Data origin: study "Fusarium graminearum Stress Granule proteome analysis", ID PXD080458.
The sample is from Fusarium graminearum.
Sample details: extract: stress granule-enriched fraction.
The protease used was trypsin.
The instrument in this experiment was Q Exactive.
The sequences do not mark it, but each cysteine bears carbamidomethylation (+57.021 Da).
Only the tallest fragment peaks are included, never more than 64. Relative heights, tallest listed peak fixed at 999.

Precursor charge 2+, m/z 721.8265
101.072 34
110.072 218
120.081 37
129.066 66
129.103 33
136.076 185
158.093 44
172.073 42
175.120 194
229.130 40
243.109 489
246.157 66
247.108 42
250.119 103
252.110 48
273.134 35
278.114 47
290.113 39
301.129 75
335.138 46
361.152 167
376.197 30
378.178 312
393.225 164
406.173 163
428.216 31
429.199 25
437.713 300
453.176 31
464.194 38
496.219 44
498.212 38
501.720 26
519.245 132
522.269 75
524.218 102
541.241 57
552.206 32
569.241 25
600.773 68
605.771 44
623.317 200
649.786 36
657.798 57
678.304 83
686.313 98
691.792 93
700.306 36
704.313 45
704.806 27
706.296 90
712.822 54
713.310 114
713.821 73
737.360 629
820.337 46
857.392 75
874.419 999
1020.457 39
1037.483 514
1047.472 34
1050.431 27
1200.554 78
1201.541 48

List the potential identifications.
AGNYYHNTEFAR - very strong

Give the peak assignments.
175.120 y1, 246.157 y2, 393.225 y3, 522.269 y4, 623.317 y5, 737.360 y6, 874.419 y7, 437.713 y7++, 1037.483 y8, 519.245 y8++, 1200.554 y9, 600.773 y9++, 657.798 y10++, 686.313 y11++, 129.066 b2, 243.109 b3, 406.173 b4, 569.241 b5, 706.296 b6, 820.337 b7, 1050.431 b9, 158.093 y1-NH3, 229.130 y2-NH3, 376.197 y3-NH3, 857.392 y7-NH3, 429.199 y7-NH3++, 1020.457 y8-NH3, 552.206 b5-NH3, 101.072 a2, 378.178 a4, 541.241 a5, 678.304 a6, 712.822 parent-H2O++, 713.310 parent-NH3++, 172.073 int GN, 250.119 int NY-CO, 252.110 int HN, 273.134 int YH-CO, 278.114 int NY, 301.129 int YH, 335.138 int GNY, 464.194 int YYH, 110.072 Imm-H, 120.081 Imm-F, 136.076 Imm-Y

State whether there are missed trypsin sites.
Count: 0.

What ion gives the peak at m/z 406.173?
Identity of m/z 406.173: b4 - the first 4 residues (AGNY), charge 1+.